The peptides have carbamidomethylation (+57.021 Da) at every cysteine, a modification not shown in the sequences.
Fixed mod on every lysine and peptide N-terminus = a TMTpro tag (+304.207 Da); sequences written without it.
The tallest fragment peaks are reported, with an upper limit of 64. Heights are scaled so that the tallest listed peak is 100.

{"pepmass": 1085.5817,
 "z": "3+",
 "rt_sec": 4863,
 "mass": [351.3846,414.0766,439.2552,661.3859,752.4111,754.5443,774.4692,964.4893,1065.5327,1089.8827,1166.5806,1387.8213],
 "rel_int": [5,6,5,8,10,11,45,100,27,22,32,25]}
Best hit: ENIIPLLVTSNSDQFLTTPDGDEK (very likely, 90%)
Molecular formula: C131[13C]14H234N30[15N]4O49
Precursor error: +0.5 ppm
Matched intensity: 75%
Cleavages seen: 6 of 23
Source protein: Transmembrane anterior posterior transformation protein 1 homolog (TAPT1, Q6NXT6)
Protein's organism: Homo sapiens
Neutral mass: 3253.723 Da
Interpreted peaks: b3 = 661.3859, y4 = 752.4111, b4 = 774.4692, y6 = 964.4893, y7 = 1065.5327, y8 = 1166.5806

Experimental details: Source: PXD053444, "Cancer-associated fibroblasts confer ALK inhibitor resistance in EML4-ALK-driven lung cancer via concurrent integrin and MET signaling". The origin of the sample is Homo sapiens. Urea lysis, reduction/alkylation, Lys-C digestion, TMTpro 16-plex labelling, pooling, high-pH reversed-phase fractionation into 24 concatenated fractions; nanoLC C18 120-min gradient, Q Exactive HF-X, top-20 DDA.